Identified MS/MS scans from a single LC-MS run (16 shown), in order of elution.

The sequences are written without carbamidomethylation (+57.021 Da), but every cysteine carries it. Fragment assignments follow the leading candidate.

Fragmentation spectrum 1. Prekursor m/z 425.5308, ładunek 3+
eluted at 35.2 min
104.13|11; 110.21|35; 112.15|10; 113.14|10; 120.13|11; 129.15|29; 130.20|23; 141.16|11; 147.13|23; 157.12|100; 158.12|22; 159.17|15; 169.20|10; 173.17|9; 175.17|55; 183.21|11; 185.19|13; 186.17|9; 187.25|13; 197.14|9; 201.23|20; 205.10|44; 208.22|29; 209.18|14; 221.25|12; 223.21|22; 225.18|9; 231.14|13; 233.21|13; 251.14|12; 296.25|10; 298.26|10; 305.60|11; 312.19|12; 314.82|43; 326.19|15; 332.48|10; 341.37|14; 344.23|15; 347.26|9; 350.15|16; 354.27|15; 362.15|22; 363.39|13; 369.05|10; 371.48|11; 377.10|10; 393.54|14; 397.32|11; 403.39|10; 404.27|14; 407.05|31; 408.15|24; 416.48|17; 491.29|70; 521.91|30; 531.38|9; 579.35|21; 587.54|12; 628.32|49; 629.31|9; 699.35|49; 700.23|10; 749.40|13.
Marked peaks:
175.17: y1
404.27: y3
491.29: y4
628.32: y5
314.82: y5++
699.35: y6
350.15: y6++
407.05: y7++
521.91: y9++
587.54: y10++
233.21: b2
157.12: y1-H2O
205.10: a2
104.13: imm(M)
110.21: imm(H)
629.31: y5 iso1
700.23: y6 iso1
Top candidate: TMDDIAHSTQR (99%)

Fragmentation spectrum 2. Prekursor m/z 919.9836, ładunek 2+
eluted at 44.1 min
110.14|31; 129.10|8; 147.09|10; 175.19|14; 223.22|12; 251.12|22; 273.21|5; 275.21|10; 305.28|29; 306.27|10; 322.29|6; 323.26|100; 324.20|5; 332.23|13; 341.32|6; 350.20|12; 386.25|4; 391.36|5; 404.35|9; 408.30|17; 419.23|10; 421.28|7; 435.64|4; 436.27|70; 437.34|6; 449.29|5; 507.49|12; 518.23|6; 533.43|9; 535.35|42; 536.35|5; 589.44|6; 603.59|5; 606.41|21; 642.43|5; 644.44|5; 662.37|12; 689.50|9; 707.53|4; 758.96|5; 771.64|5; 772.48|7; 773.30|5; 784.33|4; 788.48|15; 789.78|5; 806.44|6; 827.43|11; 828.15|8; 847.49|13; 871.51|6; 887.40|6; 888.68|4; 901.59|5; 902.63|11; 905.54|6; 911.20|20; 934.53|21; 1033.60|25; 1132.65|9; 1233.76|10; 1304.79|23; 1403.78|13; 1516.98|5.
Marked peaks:
147.09: y1
275.21: y3
404.35: y4
533.43: y5
662.37: y6
847.49: y8
934.53: y9
1033.60: y10
1132.65: y11
1233.76: y12
1304.79: y13
1403.78: y14
1516.98: y15
758.96: y15++
827.43: y16++
323.26: b3
436.27: b4
535.35: b5
606.41: b6
707.53: b7
806.44: b8
905.54: b9
129.10: y1-H2O
386.25: y4-H2O
772.48: y7-H2O
305.28: b3-H2O
419.23: b4-NH3
518.23: b5-NH3
589.44: b6-NH3
689.50: b7-H2O
788.48: b8-H2O
888.68: b9-NH3
408.30: a4
507.49: a5
911.20: precursor-H2O++
110.14: imm(H)
437.34: b4 iso1
536.35: b5 iso1
Top candidate: NAHLVATVVSGKEEEGAK (99%)

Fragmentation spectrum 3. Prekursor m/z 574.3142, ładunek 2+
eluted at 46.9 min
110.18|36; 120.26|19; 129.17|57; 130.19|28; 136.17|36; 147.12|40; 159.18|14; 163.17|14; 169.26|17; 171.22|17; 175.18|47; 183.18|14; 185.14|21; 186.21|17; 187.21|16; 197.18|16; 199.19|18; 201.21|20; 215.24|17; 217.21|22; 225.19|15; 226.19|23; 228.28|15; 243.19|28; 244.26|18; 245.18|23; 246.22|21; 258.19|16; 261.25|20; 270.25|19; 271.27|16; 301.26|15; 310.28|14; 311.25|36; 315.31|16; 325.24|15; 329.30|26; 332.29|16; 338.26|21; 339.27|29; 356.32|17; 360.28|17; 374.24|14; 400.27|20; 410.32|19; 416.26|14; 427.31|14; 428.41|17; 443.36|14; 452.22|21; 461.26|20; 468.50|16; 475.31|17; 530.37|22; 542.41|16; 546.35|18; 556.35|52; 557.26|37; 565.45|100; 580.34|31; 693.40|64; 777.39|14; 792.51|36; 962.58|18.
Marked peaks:
175.18: y1
452.22: y3
580.34: y4
693.40: y5
792.51: y6
962.58: y8
243.19: b3
356.32: b4
225.19: b3-H2O
226.19: b3-NH3
339.27: b4-NH3
215.24: a3
338.26: y2 or b4-H2O
565.45: precursor-H2O++
136.17: imm(Y)
Top candidate: QGGLVLQNYR (99%)

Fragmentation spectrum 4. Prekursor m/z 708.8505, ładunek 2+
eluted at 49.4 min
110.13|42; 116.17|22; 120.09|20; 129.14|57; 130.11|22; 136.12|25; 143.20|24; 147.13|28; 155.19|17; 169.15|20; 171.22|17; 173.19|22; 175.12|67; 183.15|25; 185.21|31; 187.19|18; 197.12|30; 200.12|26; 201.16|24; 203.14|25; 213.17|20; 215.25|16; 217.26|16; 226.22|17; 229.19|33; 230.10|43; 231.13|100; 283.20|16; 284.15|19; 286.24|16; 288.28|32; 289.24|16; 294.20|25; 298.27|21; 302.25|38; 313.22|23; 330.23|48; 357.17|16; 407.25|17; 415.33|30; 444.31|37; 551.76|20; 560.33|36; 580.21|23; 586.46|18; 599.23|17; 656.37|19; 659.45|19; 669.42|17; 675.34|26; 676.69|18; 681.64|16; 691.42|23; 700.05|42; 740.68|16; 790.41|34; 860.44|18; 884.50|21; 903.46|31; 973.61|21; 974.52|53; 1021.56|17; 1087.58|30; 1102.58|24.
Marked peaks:
175.12: y1
560.33: y5
675.34: y6
790.41: y7
903.46: y8
974.52: y9
1087.58: y10
231.13: b2
330.23: b3
286.24: y2-NH3
213.17: b2-H2O
203.14: a2
302.25: a3
415.33: a4
700.05: precursor-H2O++
Top candidate: TEVIALDDAGEQR (99%)

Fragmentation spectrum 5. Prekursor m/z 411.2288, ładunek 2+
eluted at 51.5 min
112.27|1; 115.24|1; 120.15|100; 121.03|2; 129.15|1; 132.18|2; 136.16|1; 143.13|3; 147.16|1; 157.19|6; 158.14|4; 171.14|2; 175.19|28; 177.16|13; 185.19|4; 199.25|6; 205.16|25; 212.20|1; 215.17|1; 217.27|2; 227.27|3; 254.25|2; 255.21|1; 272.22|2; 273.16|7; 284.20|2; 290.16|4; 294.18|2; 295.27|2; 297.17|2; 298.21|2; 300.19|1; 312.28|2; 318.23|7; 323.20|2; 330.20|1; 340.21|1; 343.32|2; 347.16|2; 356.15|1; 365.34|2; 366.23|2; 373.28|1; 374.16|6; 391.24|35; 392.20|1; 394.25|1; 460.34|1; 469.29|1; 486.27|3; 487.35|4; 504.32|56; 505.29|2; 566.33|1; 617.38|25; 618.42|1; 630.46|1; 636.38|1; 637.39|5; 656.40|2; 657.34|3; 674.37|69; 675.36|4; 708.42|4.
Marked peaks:
175.19: y1
391.24: y3
504.32: y4
617.38: y5
674.37: y6
205.16: b2
318.23: b3
157.19: y1-H2O
273.16: y2-NH3
374.16: y3-NH3
486.27: y4-H2O
487.35: y4-NH3
656.40: y6-H2O
657.34: y6-NH3
177.16: a2
392.20: y3 iso1
505.29: y4 iso1
618.42: y5 iso1
675.36: y6 iso1
Top candidate: FGLLTDR (99%)

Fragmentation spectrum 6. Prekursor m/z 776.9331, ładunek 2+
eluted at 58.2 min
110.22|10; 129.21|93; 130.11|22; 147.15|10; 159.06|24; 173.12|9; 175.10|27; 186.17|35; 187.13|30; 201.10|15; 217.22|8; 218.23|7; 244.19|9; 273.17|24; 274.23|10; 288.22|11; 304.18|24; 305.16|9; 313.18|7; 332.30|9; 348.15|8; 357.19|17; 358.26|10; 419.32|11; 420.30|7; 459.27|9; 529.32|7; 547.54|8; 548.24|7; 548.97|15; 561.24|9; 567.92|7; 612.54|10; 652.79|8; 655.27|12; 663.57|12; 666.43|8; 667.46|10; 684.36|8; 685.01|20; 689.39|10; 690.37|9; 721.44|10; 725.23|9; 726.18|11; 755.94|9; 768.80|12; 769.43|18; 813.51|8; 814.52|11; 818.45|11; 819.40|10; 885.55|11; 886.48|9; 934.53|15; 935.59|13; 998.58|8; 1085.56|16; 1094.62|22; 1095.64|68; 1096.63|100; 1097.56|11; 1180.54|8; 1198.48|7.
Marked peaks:
175.10: y1
288.22: y2
529.32: y4
666.43: y5
813.51: y6
1094.62: y9
548.24: y9++
684.36: y12++
459.27: b5
313.18: b4-H2O
567.92: b11-H2O++
159.06: a2
110.22: imm(H)
Top candidate: ADSGKPLAFHQLIR (99%)

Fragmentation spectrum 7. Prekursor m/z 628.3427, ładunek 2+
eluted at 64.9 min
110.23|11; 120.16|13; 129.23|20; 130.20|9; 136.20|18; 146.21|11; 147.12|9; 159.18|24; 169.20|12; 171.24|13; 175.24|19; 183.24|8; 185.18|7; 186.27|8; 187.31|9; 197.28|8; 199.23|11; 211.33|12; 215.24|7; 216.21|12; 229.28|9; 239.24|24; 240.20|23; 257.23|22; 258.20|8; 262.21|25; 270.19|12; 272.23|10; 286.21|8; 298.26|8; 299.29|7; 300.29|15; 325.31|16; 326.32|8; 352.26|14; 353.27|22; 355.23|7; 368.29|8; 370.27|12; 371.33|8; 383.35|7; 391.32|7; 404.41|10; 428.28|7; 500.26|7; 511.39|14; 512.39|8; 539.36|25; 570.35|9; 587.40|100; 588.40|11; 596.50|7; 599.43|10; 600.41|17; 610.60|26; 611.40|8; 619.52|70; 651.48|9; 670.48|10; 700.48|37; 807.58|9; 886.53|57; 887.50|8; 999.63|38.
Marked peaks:
175.24: y1
262.21: y2
391.32: y3
587.40: y5
700.48: y6
886.53: y7
999.63: y8
500.26: y8++
257.23: b2
370.27: b3
570.35: y5-NH3
239.24: b2-H2O
352.26: b3-H2O
353.27: b3-NH3
539.36: b4-NH3
651.48: b5-H2O
229.28: a2
619.52: precursor-H2O++
159.18: imm(W)
588.40: y5 iso1
887.50: y7 iso1
Top candidate: QQIWLPVESR (99%)

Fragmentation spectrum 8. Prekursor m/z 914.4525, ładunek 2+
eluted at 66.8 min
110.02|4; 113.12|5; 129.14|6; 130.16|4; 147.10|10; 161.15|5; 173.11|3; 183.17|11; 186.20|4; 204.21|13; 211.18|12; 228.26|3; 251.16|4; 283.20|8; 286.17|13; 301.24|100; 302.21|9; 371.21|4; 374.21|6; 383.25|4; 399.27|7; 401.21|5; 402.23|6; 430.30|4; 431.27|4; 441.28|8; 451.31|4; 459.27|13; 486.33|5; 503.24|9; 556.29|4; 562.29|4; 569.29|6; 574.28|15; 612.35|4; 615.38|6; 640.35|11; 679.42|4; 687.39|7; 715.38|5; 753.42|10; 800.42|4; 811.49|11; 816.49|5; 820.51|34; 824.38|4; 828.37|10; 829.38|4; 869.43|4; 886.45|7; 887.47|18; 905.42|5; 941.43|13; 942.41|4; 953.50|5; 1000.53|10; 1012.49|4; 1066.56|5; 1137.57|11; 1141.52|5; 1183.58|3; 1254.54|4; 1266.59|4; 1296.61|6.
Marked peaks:
147.10: y1
204.21: y2
301.24: y3
402.23: y4
459.27: y5
886.45: y9
286.17: b3
399.27: b4
562.29: b5
828.37: b7
941.43: b8
1012.49: b9
1141.52: b10
1254.54: b11
129.14: y1-H2O
186.20: y2-H2O
283.20: y3-H2O
441.28: y5-H2O
556.29: y6-NH3
869.43: y9-NH3
161.15: a2
371.21: a4
800.42: a7
110.02: imm(H)
829.38: b7 iso1
942.41: b8 iso1
Top candidate: GMPLYEHIAELNGTPGK picked at isotope +1 (90%)

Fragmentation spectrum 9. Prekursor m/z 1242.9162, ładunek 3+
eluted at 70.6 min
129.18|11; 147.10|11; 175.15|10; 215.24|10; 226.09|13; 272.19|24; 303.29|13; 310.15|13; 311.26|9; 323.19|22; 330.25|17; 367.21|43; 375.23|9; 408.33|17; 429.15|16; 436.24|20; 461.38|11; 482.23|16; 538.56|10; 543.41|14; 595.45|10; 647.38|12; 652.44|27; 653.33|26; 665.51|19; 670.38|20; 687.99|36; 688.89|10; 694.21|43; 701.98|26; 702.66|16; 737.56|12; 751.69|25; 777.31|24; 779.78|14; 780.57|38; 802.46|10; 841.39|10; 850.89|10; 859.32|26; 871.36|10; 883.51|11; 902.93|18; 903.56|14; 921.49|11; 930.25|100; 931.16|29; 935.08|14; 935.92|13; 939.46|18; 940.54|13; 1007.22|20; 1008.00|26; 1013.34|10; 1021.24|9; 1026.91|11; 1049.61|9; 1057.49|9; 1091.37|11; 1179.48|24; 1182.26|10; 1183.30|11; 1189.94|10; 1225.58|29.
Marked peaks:
147.10: y1
310.15: y2
367.21: y3
482.23: y4
694.21: y6
841.39: y7
1013.34: y9
935.08: y18++
215.24: b2
330.25: b3
429.15: b4
665.51: b6
802.46: b7
939.46: b8
595.45: b10++
652.44: b11++
701.98: b12++
751.69: b13++
1007.22: b18++
1091.37: b20++
129.18: y1-H2O
647.38: b6-H2O
921.49: b8-H2O
1182.26: b22-H2O++
930.25: b16++ or y26+++
940.54: b8 iso1
Top candidate: TIDVVHHHHLNVVGWNPGPALSVSM[Oxidation]GDM[Oxidation]PDDGYK (99%)

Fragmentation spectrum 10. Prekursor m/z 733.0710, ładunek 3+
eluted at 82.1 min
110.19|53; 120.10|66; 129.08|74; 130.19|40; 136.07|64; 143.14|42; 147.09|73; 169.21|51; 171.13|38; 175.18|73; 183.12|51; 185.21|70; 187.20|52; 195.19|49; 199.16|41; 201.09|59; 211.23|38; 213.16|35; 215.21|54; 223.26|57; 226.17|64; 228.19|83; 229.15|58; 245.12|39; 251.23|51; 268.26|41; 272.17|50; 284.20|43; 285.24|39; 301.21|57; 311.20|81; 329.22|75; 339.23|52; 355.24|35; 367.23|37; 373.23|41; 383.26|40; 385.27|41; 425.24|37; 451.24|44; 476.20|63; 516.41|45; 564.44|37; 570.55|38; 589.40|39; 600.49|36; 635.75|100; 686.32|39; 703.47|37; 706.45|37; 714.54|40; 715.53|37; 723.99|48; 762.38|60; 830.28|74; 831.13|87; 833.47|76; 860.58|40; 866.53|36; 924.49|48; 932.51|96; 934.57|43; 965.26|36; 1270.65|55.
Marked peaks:
175.18: y1
762.38: y6
833.47: y7
932.51: y8
1270.65: y11
635.75: y11++
686.32: y12++
228.19: b2
329.22: b3
301.21: a3
110.19: imm(H)
136.07: imm(Y)
Top candidate: LNTLSAIITPQIVAAEYHSR (90%)

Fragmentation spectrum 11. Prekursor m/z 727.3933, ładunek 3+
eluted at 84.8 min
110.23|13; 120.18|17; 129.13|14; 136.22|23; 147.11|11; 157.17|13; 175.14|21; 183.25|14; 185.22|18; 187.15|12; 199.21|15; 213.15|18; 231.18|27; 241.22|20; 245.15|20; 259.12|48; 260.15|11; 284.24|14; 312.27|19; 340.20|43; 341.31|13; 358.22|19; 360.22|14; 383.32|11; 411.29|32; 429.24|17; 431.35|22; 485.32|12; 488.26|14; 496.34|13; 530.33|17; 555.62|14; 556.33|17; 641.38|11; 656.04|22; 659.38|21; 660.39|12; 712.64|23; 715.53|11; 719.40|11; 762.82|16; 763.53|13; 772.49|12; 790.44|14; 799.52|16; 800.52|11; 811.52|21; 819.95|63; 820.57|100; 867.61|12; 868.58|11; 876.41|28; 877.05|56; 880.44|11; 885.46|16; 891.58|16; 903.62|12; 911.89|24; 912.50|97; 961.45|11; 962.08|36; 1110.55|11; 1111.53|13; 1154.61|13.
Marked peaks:
175.14: y1
360.22: y4
431.35: y5
530.33: y6
659.38: y7
772.49: y8
885.46: y9
1154.61: y12
656.04: y13++
712.64: y14++
762.82: y15++
819.95: y16++
876.41: y17++
912.50: y18++
961.45: y19++
259.12: b2
358.22: b3
429.24: b4
157.17: y1-H2O
340.20: b3-H2O
411.29: b4-H2O
231.18: a2
641.38: y7-H2O or y19+++
Top candidate: EEVAINTLRPGDIIEVAAGGR (99%)

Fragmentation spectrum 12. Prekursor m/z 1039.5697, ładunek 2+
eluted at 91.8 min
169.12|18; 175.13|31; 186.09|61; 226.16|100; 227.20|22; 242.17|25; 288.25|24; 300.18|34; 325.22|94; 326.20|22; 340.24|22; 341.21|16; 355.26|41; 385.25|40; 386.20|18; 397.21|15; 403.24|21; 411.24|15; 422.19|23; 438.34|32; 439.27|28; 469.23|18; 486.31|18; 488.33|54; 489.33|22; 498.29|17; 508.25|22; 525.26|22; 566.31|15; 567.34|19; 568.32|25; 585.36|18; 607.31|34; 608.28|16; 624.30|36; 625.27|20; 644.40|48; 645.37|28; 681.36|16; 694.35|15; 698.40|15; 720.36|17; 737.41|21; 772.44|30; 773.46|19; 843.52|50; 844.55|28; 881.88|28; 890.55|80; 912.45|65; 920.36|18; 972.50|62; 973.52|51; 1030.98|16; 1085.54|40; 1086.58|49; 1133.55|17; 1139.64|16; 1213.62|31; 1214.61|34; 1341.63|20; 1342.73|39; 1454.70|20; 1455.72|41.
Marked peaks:
175.13: y1
288.25: y2
488.33: y4
644.40: y6
772.44: y7
843.52: y8
972.50: y9
1085.54: y10
1213.62: y11
1341.63: y12
1454.70: y13
186.09: b2
300.18: b3
397.21: b4
525.26: b5
624.30: b6
737.41: b7
169.12: b2-NH3
508.25: b5-NH3
720.36: b7-NH3
607.31: b6-NH3 or y11++
489.33: y4 iso1
773.46: y7 iso1
844.55: y8 iso1
Top candidate: NANPQVLQQLEAQGVSILR (99%)

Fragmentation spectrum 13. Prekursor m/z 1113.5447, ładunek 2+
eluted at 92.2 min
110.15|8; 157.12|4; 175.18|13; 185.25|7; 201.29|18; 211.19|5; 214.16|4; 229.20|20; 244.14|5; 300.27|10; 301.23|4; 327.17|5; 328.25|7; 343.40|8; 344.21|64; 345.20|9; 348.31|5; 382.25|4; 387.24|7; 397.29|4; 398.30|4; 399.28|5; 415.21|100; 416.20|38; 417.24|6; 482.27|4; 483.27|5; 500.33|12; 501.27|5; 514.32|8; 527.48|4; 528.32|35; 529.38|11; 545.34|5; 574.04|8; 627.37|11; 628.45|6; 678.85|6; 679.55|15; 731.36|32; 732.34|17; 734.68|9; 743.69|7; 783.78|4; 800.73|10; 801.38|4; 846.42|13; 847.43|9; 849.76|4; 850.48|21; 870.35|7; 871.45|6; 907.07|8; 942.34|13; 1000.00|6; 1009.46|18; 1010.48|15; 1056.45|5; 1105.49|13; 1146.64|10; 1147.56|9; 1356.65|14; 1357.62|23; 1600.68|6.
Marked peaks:
175.18: y1
545.34: y4
731.36: y5
846.42: y6
1009.46: y7
1146.64: y8
1356.65: y10
678.85: y10++
800.73: y12++
942.34: y15++
229.20: b2
344.21: b3
415.21: b4
528.32: b5
627.37: b6
870.35: b8
157.12: y1-H2O
399.28: y3-NH3
211.19: b2-H2O
327.17: b3-NH3
397.29: b4-H2O
201.29: a2
387.24: a4
500.33: a5
110.15: imm(H)
529.38: b5 iso1
628.45: b6 iso1
732.34: y5 iso1
1010.48: y7 iso1
Top candidate: DLDAIVNEPLHYDWEQLR (99%)

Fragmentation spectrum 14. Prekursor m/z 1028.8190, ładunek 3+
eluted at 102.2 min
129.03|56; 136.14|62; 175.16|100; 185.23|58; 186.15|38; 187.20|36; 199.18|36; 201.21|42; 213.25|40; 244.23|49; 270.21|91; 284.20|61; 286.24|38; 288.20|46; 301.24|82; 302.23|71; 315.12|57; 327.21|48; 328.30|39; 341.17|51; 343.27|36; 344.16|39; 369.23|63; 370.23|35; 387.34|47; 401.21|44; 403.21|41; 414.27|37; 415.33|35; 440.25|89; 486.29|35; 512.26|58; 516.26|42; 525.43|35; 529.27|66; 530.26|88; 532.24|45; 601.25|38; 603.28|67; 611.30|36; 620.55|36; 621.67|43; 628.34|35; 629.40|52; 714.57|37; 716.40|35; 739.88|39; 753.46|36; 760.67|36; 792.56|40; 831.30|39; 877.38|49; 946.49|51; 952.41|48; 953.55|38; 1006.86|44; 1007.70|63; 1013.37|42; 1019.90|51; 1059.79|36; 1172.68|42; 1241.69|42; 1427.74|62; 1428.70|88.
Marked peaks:
175.16: y1
440.25: y4
529.27: y15+++
1013.37: y20++
270.21: b3
1006.86: b19++
129.03: a2
369.23: y3 or b4
Top candidate: GVIVAM[Oxidation]TLEEAEAAVHDM[Oxidation]LAGNAFGDAGHR (90%)

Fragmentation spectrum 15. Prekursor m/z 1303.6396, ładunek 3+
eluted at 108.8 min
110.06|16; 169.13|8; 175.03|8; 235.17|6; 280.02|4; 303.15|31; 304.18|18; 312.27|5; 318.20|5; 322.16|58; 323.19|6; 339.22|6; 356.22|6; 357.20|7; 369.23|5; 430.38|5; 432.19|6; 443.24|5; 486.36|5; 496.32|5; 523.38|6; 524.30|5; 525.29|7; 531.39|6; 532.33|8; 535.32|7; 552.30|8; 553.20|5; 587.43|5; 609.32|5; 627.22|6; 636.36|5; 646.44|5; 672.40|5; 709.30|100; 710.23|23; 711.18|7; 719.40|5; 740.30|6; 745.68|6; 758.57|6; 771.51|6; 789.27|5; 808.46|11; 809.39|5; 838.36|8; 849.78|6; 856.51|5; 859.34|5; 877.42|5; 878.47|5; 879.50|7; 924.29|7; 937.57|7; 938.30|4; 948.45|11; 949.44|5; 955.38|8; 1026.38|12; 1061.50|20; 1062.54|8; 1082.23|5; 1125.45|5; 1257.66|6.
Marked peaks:
175.03: y1
303.15: y2
709.30: y6
808.46: y7
879.50: y8
1026.38: y9
1125.45: y10
322.16: b3
532.33: b5
948.45: b9
1061.50: b10
531.39: b10++
1257.66: b12
672.40: b7-H2O
110.06: imm(H)
710.23: y6 iso1
809.39: y7 iso1
949.44: b9 iso1
1062.54: b10 iso1
Top candidate: AIHPLTGEEIPVWAANFVLM[Oxidation]EYGTGAVM[Oxidation]AVPGHDQR (90%)

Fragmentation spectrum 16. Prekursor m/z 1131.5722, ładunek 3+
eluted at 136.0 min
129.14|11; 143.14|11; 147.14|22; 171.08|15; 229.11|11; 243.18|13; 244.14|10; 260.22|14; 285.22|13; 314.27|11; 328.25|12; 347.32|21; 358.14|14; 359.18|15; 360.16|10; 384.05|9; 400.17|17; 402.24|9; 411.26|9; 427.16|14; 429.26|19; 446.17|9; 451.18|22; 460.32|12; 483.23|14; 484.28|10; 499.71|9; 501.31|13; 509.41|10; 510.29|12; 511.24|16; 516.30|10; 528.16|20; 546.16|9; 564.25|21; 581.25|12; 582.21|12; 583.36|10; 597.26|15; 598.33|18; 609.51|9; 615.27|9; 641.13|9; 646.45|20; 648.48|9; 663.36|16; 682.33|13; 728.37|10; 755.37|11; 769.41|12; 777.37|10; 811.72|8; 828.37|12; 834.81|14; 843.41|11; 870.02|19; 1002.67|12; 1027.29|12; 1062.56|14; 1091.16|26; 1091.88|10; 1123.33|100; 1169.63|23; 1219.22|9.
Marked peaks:
147.14: y1
260.22: y2
359.18: y3
646.45: y6
1002.67: y9
870.02: y16++
1027.29: y19++
1062.56: y20++
1169.63: y22++
1219.22: y23++
171.08: b2
285.22: b3
400.17: b4
528.16: b5
615.27: b6
728.37: b7
843.41: b8
129.14: y1-H2O
243.18: y2-NH3
511.24: b5-NH3
597.26: b6-H2O
143.14: a2
Top candidate: VANDQSIDLVVDANTVAYNSSDVKDITADVLK (99%)

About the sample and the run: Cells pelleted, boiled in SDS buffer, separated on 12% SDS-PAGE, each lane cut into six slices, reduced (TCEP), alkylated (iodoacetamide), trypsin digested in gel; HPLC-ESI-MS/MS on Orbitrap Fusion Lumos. Sample conditions: organism: Salmonella enterica serovar Typhimurium; material: cells; medium: M9CA medium with glucose. Digestion protease: trypsin. Instrument = Orbitrap Fusion Lumos. Fragment masses are of low resolution, good to about 0.5 m/z.